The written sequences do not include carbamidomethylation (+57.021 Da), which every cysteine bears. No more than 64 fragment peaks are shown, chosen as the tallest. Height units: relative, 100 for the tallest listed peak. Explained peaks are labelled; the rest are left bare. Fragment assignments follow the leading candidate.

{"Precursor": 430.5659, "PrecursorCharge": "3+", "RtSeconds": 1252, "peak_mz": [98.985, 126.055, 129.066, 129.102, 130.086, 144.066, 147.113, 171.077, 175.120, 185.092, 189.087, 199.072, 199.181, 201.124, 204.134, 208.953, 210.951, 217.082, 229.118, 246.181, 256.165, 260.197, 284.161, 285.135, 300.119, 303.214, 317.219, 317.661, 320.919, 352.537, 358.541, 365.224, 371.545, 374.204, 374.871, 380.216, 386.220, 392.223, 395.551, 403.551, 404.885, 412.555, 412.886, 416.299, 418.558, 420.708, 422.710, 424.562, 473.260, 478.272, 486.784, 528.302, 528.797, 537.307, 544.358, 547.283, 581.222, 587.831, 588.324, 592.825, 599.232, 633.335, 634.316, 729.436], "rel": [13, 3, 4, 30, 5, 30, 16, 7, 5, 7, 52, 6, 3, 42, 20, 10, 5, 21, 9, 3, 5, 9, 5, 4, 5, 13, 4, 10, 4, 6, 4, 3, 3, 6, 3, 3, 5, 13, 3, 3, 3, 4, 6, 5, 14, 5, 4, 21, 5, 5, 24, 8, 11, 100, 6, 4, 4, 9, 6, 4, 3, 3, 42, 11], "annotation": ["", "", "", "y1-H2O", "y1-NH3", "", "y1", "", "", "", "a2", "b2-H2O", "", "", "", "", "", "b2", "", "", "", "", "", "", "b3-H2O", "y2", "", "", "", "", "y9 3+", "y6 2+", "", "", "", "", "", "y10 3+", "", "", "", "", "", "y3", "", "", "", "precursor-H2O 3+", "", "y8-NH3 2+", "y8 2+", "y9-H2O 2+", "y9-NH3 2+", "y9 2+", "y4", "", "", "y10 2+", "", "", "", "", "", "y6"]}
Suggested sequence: DTTDKGQQLRK
Match confidence: very high
Calculated mass: 1288.6735 Da
Error: +1.8 ppm
Explained intensity: 52%
Cleavages seen: 8 of 10
Source protein: Translation initiation factor eIF2B subunit epsilon (EIF2B5, Q13144)
Residues: 689-699
Protein's organism: Homo sapiens
Order not shown by the fragments: D4-K5, G6-Q7

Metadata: Organism(s): Homo sapiens. Recorded for this sample: material: glioblastoma cell line cells. The experiment used HCD for fragmentation.